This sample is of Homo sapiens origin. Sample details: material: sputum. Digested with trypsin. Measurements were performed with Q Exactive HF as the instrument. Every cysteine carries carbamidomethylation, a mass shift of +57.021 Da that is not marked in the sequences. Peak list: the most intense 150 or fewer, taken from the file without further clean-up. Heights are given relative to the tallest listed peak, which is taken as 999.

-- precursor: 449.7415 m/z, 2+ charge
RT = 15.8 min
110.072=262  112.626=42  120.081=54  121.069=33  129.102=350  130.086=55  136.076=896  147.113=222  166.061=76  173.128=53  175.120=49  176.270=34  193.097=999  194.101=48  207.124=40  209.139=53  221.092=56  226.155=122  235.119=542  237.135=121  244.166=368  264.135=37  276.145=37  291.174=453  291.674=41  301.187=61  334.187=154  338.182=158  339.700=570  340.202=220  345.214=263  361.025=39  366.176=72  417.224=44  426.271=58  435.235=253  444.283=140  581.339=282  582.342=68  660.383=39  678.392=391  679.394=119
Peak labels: 147.113 -> y1 +K; 244.166 -> y2 +P; 345.214 -> y3 +T; 444.283 -> y4 +V; 581.339 -> y5 +H; 291.174 -> y5++; 678.392 -> y6 +P; 339.700 -> y6++; 221.092 -> b2 +GY; 129.102 -> y1-H2O; 130.086 -> y1-NH3; 226.155 -> y2-H2O; 426.271 -> y4-H2O; 660.383 -> y6-H2O; 193.097 -> a2; 207.124 -> internal PH-CO; 209.139 -> internal HV-CO; 235.119 -> internal PH; 237.135 -> internal HV; 334.187 -> internal PHV; 338.182 -> internal HVT; 435.235 -> internal PHVT; 110.072 -> immonium H; 136.076 -> immonium Y; 194.101 -> a2 13C; 291.674 -> y5++ 13C; 340.202 -> y6++ 13C; 582.342 -> y5 13C; 679.394 -> y6 13C
Putative peptide: GYPHVTPK [99%]
Calculated monoisotopic mass: 897.4709 Da | Precursor error: -2.7 ppm | Matched intensity: 92% | Backbone bonds with an ion: 6 of 7 | Precursor neutral mass: 897.468 Da